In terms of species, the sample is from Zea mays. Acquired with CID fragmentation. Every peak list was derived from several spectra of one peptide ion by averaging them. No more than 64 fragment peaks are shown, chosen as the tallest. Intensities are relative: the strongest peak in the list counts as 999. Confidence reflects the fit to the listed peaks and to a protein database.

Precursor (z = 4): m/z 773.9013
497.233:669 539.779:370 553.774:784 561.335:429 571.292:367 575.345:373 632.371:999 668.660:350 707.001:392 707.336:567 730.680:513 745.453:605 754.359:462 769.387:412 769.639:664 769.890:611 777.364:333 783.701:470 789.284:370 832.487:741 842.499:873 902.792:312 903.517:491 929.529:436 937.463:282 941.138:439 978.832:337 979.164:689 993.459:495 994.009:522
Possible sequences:
1) GTLDTRPDHIINQIHYEDAASLAVAIMK (99%)
Elemental formula: C135H218N38O43S
Calculated monoisotopic mass: 3091.5761 Da
Matched intensity: 79%
Bond coverage: 14 of 27
Fragment assignments: 561.34: y5 | 632.37: y6 | 745.45: y7 | 832.49: y8 | 903.52: y9 | 937.46: y17++ | 994.01: y18++ | 902.79: y24+++ | 941.14: y25+++ | 978.83: y26+++ | 993.46: b9 | 497.23: b9++ | 553.77: b10++ | 571.29: b15+++ | 668.66: b17+++ | 707.00: b18+++ | 730.68: b19+++ | 754.36: b20+++ | 769.39: prec-H2O++++ | 769.64: prec-NH3++++ | 707.34: b18+++ isotope | 769.89: prec-NH3++++ isotope | 979.16: y26+++ isotope